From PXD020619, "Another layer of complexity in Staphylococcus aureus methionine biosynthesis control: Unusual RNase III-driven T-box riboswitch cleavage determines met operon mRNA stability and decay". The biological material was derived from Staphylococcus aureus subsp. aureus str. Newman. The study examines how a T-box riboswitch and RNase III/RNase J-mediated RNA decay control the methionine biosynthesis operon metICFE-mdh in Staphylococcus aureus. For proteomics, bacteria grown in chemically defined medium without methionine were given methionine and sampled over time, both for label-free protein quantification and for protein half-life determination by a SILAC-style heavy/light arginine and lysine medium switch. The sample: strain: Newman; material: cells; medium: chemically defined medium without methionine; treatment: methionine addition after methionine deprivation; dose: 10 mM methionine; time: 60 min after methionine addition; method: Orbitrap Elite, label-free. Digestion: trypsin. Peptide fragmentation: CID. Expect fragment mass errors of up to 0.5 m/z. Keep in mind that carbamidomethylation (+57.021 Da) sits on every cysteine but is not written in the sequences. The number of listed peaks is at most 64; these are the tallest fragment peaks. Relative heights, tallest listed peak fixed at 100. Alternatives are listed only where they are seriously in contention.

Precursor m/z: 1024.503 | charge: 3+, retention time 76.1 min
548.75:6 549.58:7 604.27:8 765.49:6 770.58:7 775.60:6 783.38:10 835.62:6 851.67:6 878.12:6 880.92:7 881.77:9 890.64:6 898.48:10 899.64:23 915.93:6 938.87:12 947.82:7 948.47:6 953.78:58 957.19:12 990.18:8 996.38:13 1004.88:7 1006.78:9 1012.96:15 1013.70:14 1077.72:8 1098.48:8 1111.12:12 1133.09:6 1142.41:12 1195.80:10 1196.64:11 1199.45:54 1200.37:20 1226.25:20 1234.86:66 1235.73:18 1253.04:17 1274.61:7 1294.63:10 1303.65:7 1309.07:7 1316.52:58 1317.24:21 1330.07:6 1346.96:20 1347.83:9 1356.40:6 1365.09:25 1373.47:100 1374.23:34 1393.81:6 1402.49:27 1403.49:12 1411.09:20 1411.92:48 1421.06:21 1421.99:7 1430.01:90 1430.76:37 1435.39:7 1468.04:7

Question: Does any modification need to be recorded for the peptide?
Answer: No.

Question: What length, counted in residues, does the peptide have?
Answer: 26 residues in total.

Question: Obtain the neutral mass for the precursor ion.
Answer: 3070.487 Da, from (m/z − 1.00728) × 3.

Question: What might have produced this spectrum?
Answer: {"NVLNYANEQLDEQNKVTSIDEYKESK": "confident"}

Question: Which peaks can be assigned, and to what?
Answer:
604.27 → b5
765.49 → y6-H2O
783.38 → y6
898.48 → y7
899.64 → y15^2
915.93 → y23^3
953.78 → y24^3
957.19 → y16^2
1013.70 → y17^2
1077.72 → y18^2
1098.48 → y9
1133.09 → y19-H2O^2
1142.41 → y19^2 or b10-NH3
1199.45 → y10 or y20^2
1234.86 → y21^2
1274.61 → b11
1316.52 → y22^2
1373.47 → y23^2
1430.01 → y24^2